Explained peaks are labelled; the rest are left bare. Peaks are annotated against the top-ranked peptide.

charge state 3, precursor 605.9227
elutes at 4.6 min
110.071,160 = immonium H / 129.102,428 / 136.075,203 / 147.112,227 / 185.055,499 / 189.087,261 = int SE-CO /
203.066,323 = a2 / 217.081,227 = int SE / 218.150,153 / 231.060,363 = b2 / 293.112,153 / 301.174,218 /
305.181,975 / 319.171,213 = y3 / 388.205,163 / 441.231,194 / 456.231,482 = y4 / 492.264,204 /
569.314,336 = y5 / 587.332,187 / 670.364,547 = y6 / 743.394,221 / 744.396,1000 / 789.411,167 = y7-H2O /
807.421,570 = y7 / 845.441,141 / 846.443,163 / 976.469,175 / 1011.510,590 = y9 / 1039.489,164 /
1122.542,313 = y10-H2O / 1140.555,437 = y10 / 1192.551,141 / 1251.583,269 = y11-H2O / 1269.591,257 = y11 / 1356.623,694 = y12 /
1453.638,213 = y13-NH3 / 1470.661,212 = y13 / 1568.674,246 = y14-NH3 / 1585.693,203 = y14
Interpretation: DDDNSEEGFHTIHSGR (high, 99%)
Calculated monoisotopic mass: 1814.7456 Da; Error: +0.4 ppm; Bond coverage: 11 of 15; Precursor neutral mass: 1814.746 Da; Stretches of unproven order: G8-F9, S14-R16

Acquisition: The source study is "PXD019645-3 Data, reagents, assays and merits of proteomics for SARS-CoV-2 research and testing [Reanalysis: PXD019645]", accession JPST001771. Recorded for this sample: material: cells. The protease used was trypsin. MS instrument: Orbitrap Fusion Lumos.